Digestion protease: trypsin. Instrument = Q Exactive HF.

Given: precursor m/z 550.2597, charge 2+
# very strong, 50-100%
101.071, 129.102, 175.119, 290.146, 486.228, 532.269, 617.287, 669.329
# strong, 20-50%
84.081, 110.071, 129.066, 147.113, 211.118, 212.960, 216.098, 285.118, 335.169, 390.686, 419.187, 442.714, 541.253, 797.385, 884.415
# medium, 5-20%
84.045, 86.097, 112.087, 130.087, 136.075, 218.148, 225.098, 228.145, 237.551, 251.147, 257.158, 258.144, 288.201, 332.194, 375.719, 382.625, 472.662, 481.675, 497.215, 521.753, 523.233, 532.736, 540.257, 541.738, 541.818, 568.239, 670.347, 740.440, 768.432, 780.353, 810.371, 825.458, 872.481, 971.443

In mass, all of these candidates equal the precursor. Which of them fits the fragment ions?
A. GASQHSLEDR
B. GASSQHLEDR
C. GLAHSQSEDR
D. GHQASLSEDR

B, peptide GASSQHLEDR. Series b and y, matched ions: 13 for A, 16 for B, 5 for C and 5 for D.

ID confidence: 99%
Fragment annotation: 84.045 imm(E-H2O), 86.097 imm(L/I), 101.071 a2, 110.071 imm(H), 112.087 imm(R-NH3), 129.066 b2, 175.119 y1, 216.098 b3, 285.118 b4-H2O, 290.146 y2, 335.169 y5++, 390.686 y6-NH3++, 419.187 y3, 442.714 y7++, 486.228 y8++, 521.753 y9++, 532.269 y4, 541.253 precursor-H2O++, 541.738 precursor-NH3++, 568.239 b6, 669.329 y5, 780.353 y6-NH3, 797.385 y6, 810.371 b8, 884.415 y7, 971.443 y8
Looks chimeric with: ARPATATVGQK, charge 2, m/z 550.31; its peaks: 147.113 y1, 228.145 b2, 332.194 y3, 768.432 b8, 825.458 b9, 872.481 y9